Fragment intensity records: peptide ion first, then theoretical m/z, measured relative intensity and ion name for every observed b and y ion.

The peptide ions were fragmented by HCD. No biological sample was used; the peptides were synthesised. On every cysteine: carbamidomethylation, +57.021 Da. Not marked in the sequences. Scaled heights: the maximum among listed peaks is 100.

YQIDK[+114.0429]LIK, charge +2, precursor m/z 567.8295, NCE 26
    147.1128 | 13 "y1"
    260.1969 | 6 "y2"
    292.1292 | 57 "b2"
    373.2809 | 3 "y3"
    405.2133 | 4 "b3"
    486.2979 | 6 "y7²⁺"
    520.2402 | 2 "b4"
    615.4188 | 8 "y4"
    730.4457 | 28 "y5"
    762.3781 | 1 "b5"
    843.5298 | 100 "y6"
    875.4622 | 6 "b6"
    971.5884 | 9 "y7"
    988.5462 | 8 "b7"

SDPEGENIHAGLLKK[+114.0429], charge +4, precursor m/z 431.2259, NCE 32
    131.0815 | 37 "y1²⁺"
    203.0663 | 100 "b2"
    261.1557 | 78 "y1"
    389.2507 | 66 "y2"
    440.7718 | 42 "y7²⁺"
    497.3138 | 13 "y8²⁺"
    502.3347 | 27 "y3"
    507.2791 | 25 "y13³⁺"
    554.3353 | 17 "y9²⁺"
    615.4188 | 36 "y4"
    618.8566 | 45 "y10²⁺"
    647.3673 | 43 "y11²⁺"
    672.4403 | 52 "y5"
    711.8886 | 26 "y12²⁺"
    743.4774 | 62 "y6"
    880.5363 | 34 "y7"
    993.6204 | 7 "y8"

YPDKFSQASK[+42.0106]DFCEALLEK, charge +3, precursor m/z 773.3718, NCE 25
    147.1128 | 16 "y1"
    261.1234 | 7 "b2"
    276.1554 | 27 "y2"
    376.1503 | 5 "b3"
    389.2395 | 32 "y3"
    431.7206 | 11 "y7²⁺"
    433.7058 | 2 "b7²⁺"
    469.2243 | 7 "b8²⁺"
    502.3235 | 20 "y4"
    504.2453 | 8 "b4"
    505.2548 | 17 "y8²⁺"
    512.7404 | 9 "b9²⁺"
    562.7682 | 4 "y9²⁺"
    573.3607 | 20 "y5"
    597.7931 | 21 "b10²⁺"
    647.8210 | 28 "y10²⁺"
    651.3137 | 7 "b5"
    655.3066 | 64 "b11²⁺"
    691.3370 | 19 "y11²⁺"
    702.4033 | 33 "y6"
    726.8556 | 8 "y12²⁺"
    728.8408 | 15 "b12²⁺"
    738.3457 | 10 "b6"
    808.8561 | 7 "b13²⁺"
    834.4009 | 2 "y14²⁺"
    862.4339 | 72 "y7"
    866.4043 | 17 "b7"
    873.3774 | 9 "b14²⁺"
    907.9351 | 2 "y15²⁺"
    908.8960 | 14 "b15²⁺"
    937.4414 | 35 "b8"
    965.4380 | 9 "b16²⁺"
    971.9826 | 4 "y16²⁺"
    1009.5023 | 53 "y8"
    1021.9800 | 6 "b17²⁺"
    1024.4734 | 20 "b9"
    1029.4961 | 21 "y17²⁺"
    1078.0225 | 32 "y18²⁺"
    1086.5013 | 4 "b18²⁺"
    1124.5293 | 100 "y9"
    1194.5790 | 6 "b10"
    1294.6348 | 17 "y10"
    1309.6060 | 10 "b11"
    1381.6667 | 13 "y11"
    1452.7039 | 2 "y12"
    1456.6743 | 2 "b12"

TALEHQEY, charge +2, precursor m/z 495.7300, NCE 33
    173.0921 | 100 "b2"
    182.0812 | 83 "y1"
    286.1761 | 5 "b3"
    340.6718 | 3 "b6²⁺"
    409.6876 | 3 "y6²⁺"
    439.1823 | 12 "y3"
    552.2776 | 10 "b5"
    576.2413 | 59 "y4"
    705.2839 | 23 "y5"
    809.3788 | 16 "b7"
    818.3679 | 66 "y6"
    889.4050 | 24 "y7"

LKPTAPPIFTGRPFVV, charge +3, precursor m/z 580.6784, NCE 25
    118.0863 | 21 "y1"
    217.1547 | 11 "y2"
    242.1863 | 39 "b2"
    304.6920 | 50 "b6²⁺"
    353.2183 | 74 "b7²⁺"
    388.2267 | 11 "y7²⁺"
    409.7604 | 32 "b8²⁺"
    461.2758 | 8 "y4"
    461.7609 | 34 "y8²⁺"
    483.2946 | 17 "b9²⁺"
    511.3239 | 20 "b5"
    533.8184 | 10 "b10²⁺"
    566.8293 | 4 "y10²⁺"
    608.3766 | 16 "b6"
    615.3557 | 55 "y11²⁺"
    617.3770 | 5 "y5"
    640.3797 | 6 "b12²⁺"
    650.8743 | 4 "y12²⁺"
    674.3984 | 64 "y6"
    705.4294 | 5 "b7"
    749.9245 | 43 "y14²⁺"
    762.4403 | 35 "b14²⁺"
    775.4461 | 86 "y7"
    811.9745 | 41 "b15²⁺"
    818.5134 | 62 "b8"
    922.5145 | 100 "y8"
    965.5818 | 10 "b9"
    1035.5986 | 10 "y9"
    1132.6514 | 10 "y10"
    1229.7041 | 3 "y11"

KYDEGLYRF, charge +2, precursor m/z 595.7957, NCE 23
    166.0863 | 5 "y1"
    292.1656 | 16 "b2"
    322.1874 | 3 "y2"
    407.1925 | 23 "b3"
    485.2507 | 7 "y3"
    513.2562 | 21 "b8²⁺"
    531.7482 | 5 "y8²⁺"
    536.2351 | 8 "b4"
    655.3562 | 22 "y5"
    706.3406 | 6 "b6"
    784.3988 | 38 "y6"
    899.4258 | 66 "y7"
    1062.4891 | 100 "y8"

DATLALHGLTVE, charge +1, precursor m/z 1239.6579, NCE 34
    187.0713 | 2 "b2"
    247.1288 | 4 "y2"
    288.1190 | 20 "b3"
    348.1765 | 2 "y3"
    401.2031 | 28 "b4"
    461.2606 | 2 "y4"
    472.2402 | 100 "b5"
    518.2820 | 3 "y5"
    585.3243 | 33 "b6"
    655.3409 | 96 "y6"
    722.3832 | 61 "b7"
    768.4250 | 17 "y7"
    779.4046 | 83 "b8"
    839.4622 | 10 "y8"
    892.4887 | 50 "b9"
    952.5462 | 3 "y9"
    993.5364 | 20 "b10"
    1053.5939 | 3 "y10"
    1092.6047 | 11 "b11"

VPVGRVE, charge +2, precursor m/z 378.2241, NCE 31
    148.0604 | 1 "y1"
    197.1284 | 11 "b2"
    247.1288 | 2 "y2"
    255.1634 | 1 "b5²⁺"
    328.6899 | 61 "y6²⁺"
    460.2514 | 77 "y4"
    509.3195 | 1 "b5"
    559.3198 | 100 "y5"
    656.3726 | 43 "y6"

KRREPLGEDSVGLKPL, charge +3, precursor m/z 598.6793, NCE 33
    132.1019 | 2 "y1"
    229.1547 | 100 "y2"
    285.6772 | 2 "b4²⁺"
    357.2496 | 3 "y3"
    441.3045 | 3 "b3"
    483.7776 | 3 "b8²⁺"
    541.2911 | 24 "b9²⁺"
    584.8071 | 3 "b10²⁺"
    634.3413 | 2 "b11²⁺"
    662.8521 | 19 "b12²⁺"
    719.3940 | 18 "b13²⁺"
    783.4415 | 56 "b14²⁺"

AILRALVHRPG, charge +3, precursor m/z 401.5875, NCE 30
    173.0921 | 6 "y2"
    185.1284 | 5 "b2"
    233.6297 | 13 "y4²⁺"
    283.1639 | 3 "y5²⁺"
    329.1932 | 7 "y3"
    453.2750 | 5 "y8²⁺"
    454.3136 | 4 "b4"
    466.2521 | 30 "y4"
    509.8171 | 100 "y9²⁺"
    525.3508 | 7 "b5"
    565.3205 | 11 "y5"
    566.3591 | 30 "y10²⁺"
    638.4348 | 13 "b6"
    678.4045 | 1 "y6"
    737.5032 | 4 "b7"
    749.4417 | 3 "y7"